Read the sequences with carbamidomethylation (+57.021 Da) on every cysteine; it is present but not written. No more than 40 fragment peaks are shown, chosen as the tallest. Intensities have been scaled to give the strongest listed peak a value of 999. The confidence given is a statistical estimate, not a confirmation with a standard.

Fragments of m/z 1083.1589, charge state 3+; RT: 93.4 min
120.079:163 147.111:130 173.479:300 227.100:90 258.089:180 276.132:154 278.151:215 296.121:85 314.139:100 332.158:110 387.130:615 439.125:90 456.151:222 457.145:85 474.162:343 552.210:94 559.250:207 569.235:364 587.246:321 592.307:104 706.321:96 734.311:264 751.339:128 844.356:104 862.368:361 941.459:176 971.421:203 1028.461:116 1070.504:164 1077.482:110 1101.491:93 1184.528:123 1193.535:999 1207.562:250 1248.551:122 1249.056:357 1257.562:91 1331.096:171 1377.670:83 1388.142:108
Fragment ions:
immonium F: 120.079
y1: 147.111
internal PE: 227.100
b2: 258.089
internal FQ: 276.132
y2: 278.151
internal PSF: 332.158
b3: 387.130
b4-H2O: 456.151
b4: 474.162
a5: 559.250
b5-H2O: 569.235
b5: 587.246
y5: 592.307
a6: 706.321
b6: 734.311
b7-H2O: 844.356
b7: 862.368
y8: 941.459
y17(2+): 971.421
y9: 1070.504
prec-NH3(3+): 1077.482
y19(2+): 1101.491
y21-H2O(2+): 1184.528
y10: 1207.562
y22-H2O(2+): 1248.551
y22-NH3(2+): 1249.056
y22(2+): 1257.562
y23(2+): 1331.096
y12: 1377.670
Candidates, best first:
#1 CPESLFQPSFLGMESCGIHETTFNSIMK, 0.98
PTMs: only the fixed ones
Formula: C141H215N35O45S4
Mass error: +1.7 ppm
Matched intensity: 74%
Cleavages seen: 15 of 27
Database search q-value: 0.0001

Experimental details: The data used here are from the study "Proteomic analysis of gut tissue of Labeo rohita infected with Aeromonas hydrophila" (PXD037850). Source organism: Labeo rohita. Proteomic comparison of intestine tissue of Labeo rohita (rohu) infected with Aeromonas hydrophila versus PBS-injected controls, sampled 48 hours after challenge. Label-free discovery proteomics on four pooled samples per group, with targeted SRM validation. Conditions of this sample: material: intestine tissue; treatment: vehicle (PBS injection); time: 48 hours post infection. Digestion of the proteins employed trypsin. Instrument and fragmentation method: Orbitrap Fusion, HCD.